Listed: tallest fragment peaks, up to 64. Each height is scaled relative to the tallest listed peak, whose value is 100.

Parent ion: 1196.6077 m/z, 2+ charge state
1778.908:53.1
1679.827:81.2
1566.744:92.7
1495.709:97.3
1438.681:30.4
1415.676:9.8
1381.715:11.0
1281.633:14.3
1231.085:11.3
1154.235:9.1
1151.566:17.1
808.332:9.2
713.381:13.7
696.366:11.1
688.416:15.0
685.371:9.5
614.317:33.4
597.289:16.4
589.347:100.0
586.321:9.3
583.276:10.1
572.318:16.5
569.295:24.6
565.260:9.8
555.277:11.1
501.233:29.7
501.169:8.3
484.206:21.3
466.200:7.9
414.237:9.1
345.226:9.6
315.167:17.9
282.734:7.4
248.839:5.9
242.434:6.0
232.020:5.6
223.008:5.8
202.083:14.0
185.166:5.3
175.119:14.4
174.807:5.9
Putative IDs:
1. LGESNIVLAGGTENMSMVPFAVR | 99%
Modifications: none; Molecular formula: C103H170N28O33S2; Bond coverage: 11 of 22; Residues the ladder does not order: L1-N5, G11-E13, N14-M17, P19-F20, A21-V22
Labelled peaks:
1778.908:53.1 = y17
1679.827:81.2 = y16
1566.744:92.7 = y15
1495.709:97.3 = y14
1438.681:30.4 = y13
1415.676:9.8 = ?
1381.715:11.0 = ?
1281.633:14.3 = ?
1231.085:11.3 = ?
1154.235:9.1 = ?
1151.566:17.1 = y10
808.332:9.2 = ?
713.381:13.7 = b7
696.366:11.1 = b7-NH3
688.416:15.0 = y6
685.371:9.5 = ?
614.317:33.4 = b6
597.289:16.4 = b6-NH3
589.347:100.0 = y5
586.321:9.3 = a6
583.276:10.1 = ?
572.318:16.5 = y5-NH3
569.295:24.6 = ?
565.260:9.8 = ?
555.277:11.1 = ?
501.233:29.7 = b5
501.169:8.3 = ?
484.206:21.3 = b5-NH3
466.200:7.9 = ?
414.237:9.1 = internal SNIV
345.226:9.6 = y3
315.167:17.9 = internal SNI
282.734:7.4 = ?
248.839:5.9 = ?
242.434:6.0 = ?
232.020:5.6 = ?
223.008:5.8 = ?
202.083:14.0 = internal SN
185.166:5.3 = ?
175.119:14.4 = y1
174.807:5.9 = ?

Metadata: Proteins were proteolysed with trypsin. These are HCD spectra.